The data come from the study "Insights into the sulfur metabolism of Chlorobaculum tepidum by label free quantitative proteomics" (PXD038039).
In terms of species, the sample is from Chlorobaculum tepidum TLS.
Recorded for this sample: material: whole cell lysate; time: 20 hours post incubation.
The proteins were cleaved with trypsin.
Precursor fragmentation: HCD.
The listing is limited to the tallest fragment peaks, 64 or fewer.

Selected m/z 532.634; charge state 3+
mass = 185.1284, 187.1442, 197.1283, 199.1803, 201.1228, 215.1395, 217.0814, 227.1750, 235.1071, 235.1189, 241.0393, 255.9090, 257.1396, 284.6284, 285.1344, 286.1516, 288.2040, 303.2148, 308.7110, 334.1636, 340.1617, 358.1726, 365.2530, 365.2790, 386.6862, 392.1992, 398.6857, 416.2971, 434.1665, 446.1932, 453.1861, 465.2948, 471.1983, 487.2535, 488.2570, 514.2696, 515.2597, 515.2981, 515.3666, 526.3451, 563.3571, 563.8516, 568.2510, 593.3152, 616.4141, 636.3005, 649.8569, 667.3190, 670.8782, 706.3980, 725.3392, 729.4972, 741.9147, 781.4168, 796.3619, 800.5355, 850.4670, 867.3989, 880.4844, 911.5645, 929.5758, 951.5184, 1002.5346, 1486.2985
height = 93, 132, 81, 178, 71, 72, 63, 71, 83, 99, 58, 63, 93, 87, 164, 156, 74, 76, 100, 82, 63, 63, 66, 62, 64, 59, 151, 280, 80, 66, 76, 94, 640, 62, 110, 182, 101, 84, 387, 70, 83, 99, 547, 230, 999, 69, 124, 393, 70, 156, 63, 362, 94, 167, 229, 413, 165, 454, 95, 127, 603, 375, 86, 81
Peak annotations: {"y2": 303.21, "y3": 416.30, "y4": 515.37, "y5": 616.41, "y5(2+)": 308.71, "y6": 729.50, "y6(2+)": 365.25, "y7": 800.54, "y8": 929.58, "y8(2+)": 465.29, "y10(2+)": 563.36, "b2": 285.13, "b4": 471.20, "b5": 568.25, "b5(2+)": 284.63, "b6": 667.32, "b6(2+)": 334.16, "b7": 796.36, "b7(2+)": 398.69, "b8": 867.40, "y8-18": 911.56, "b4-18": 453.19, "a2": 257.14, "internal AI": 185.13, "internal IT-28": 187.14, "internal PV": 197.13, "internal TV": 201.12, "internal IT": 215.14}
Proposed peptides:
#1 HFADPVEAITVLKR (confidence 99%)
Chemical formula: C73H118N20O20; Theoretical neutral mass: 1594.8831 Da; Intensity explained: 65%; Bond coverage: 10 of 13; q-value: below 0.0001; Organism: Chlorobaculum tepidum; Residues the ladder does not order: H1-F2, A3-D4, K13-R14